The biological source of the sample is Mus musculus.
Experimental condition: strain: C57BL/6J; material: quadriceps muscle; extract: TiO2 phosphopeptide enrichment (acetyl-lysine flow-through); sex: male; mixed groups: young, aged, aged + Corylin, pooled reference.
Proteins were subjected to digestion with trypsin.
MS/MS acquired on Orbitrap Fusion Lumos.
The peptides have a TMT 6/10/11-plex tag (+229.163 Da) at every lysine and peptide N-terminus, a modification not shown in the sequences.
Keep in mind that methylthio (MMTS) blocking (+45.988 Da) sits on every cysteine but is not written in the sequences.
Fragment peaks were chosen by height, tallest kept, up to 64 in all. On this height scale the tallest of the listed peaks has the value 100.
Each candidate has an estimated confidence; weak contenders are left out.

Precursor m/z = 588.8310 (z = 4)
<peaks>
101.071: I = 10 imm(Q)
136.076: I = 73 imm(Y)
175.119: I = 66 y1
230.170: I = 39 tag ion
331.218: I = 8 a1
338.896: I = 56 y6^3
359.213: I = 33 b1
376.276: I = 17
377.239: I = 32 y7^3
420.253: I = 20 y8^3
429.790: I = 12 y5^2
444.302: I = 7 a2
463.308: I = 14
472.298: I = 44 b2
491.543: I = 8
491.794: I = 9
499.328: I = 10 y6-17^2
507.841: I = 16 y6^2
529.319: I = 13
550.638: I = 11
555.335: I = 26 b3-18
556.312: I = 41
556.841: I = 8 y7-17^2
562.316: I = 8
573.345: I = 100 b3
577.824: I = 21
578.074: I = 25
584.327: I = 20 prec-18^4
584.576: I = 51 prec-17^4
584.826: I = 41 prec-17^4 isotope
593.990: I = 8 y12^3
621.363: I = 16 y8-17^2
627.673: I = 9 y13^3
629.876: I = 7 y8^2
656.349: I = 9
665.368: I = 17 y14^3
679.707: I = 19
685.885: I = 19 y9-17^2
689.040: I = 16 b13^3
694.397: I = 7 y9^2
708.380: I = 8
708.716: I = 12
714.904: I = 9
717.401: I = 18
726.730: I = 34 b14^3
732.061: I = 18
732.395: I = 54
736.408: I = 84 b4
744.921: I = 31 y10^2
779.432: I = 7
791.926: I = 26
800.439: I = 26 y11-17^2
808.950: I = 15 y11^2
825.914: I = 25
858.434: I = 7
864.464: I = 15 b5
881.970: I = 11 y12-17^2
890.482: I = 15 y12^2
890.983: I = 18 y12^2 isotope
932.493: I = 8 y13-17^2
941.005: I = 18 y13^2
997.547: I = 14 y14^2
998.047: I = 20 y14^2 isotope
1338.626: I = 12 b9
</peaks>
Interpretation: ELTYQTEEDRKNVLR, probability 99%
PTMs: only the fixed ones
Calculated mass: 2351.2851 Da
Precursor error: +4.2 ppm
Share of listed intensity explained: 74%
Bonds covered: 12 of 14
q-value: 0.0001
Residues whose order the peaks leave open: K11-V13